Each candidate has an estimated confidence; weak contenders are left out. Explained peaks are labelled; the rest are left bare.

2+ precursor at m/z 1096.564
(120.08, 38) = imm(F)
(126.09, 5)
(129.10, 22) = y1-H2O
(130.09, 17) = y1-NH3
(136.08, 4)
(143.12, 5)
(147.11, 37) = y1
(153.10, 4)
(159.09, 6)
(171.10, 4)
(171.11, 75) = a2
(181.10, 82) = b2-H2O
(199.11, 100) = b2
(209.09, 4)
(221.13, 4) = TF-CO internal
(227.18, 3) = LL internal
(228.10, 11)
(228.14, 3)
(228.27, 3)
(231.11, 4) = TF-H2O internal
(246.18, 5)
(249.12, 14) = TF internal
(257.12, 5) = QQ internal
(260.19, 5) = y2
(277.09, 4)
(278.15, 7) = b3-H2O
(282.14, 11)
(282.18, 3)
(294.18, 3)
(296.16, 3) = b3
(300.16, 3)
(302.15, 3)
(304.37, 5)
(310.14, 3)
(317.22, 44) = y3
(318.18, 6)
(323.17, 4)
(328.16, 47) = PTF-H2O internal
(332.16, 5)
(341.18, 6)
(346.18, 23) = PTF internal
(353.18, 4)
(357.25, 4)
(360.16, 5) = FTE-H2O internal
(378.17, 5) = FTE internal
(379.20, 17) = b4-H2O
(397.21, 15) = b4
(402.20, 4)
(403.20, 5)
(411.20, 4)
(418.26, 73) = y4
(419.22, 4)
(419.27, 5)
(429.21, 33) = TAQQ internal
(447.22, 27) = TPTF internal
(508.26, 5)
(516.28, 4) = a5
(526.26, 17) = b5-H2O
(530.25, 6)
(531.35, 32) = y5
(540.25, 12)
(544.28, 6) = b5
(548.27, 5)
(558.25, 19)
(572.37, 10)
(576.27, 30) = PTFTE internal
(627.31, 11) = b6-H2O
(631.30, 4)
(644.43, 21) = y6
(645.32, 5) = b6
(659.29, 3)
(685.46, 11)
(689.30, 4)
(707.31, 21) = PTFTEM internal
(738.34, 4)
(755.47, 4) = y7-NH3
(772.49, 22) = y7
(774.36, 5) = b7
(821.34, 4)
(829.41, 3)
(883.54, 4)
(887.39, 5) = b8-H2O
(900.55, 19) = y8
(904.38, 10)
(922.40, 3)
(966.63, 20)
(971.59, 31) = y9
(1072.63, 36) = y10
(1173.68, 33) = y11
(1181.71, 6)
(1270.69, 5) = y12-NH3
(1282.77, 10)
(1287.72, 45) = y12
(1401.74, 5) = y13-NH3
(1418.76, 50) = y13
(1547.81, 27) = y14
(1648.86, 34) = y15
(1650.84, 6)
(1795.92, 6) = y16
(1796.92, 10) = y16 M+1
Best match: PTPTFTEMNTTAQQLLTGIK
Confidence in the match: 98%
Formula: C96H158N24O32S | Calculated mass: 2191.1195 Da | Measured neutral mass: 2191.113 Da | Residues the ladder does not order: P1-T2

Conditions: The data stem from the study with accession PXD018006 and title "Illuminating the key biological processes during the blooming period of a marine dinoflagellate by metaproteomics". The sample analysed here came from Prorocentrum donghaiense. Experimental condition: material: cells (field phytoplankton); setting: coastal sea, dinoflagellate bloom area; extract: tryptic peptides, high-pH reversed-phase fraction. Digestion protease: trypsin. Which instrument and fragmentation? Q Exactive HF and HCD.